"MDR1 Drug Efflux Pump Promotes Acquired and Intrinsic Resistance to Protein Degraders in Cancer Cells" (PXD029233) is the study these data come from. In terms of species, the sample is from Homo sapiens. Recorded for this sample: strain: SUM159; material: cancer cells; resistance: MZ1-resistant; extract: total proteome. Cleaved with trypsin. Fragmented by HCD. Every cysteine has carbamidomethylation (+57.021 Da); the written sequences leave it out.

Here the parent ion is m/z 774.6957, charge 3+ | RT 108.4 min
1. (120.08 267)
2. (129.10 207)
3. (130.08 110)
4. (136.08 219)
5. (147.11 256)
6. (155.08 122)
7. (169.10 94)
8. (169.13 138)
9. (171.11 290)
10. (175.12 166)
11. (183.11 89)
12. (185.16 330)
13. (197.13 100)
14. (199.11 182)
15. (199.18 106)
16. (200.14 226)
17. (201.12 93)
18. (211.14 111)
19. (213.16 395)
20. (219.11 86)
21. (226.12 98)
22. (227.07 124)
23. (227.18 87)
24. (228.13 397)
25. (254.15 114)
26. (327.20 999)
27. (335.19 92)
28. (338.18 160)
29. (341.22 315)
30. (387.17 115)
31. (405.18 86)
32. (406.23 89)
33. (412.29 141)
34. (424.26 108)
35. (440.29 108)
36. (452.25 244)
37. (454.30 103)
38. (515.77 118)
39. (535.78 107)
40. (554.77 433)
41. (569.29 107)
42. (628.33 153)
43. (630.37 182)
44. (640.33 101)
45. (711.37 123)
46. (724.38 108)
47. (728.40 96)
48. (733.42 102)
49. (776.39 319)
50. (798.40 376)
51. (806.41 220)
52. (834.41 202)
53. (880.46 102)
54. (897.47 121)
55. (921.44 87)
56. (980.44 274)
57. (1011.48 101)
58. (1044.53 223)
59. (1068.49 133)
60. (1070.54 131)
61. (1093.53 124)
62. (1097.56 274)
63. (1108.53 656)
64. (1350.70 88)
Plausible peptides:
1. VASM[Oxidation]PLISSTCDM[Oxidation]VSAAYASTK, very high
Modified residues: oxidation on M4 and oxidation on M13
Precursor error: +2.7 ppm
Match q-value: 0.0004
Observed mass: 2321.065 Da
Peak labels: y1-H2O (129.10); y1-NH3 (130.08); Imm-Y (136.08); y1 (147.11); b2 (171.11); y3 (335.19); b4-H2O (387.17); b4 (405.18); y4 (406.23); y5 (569.29); y6 (640.33); y7 (711.37); b7 (728.40); y8 (798.40); y9 (897.47)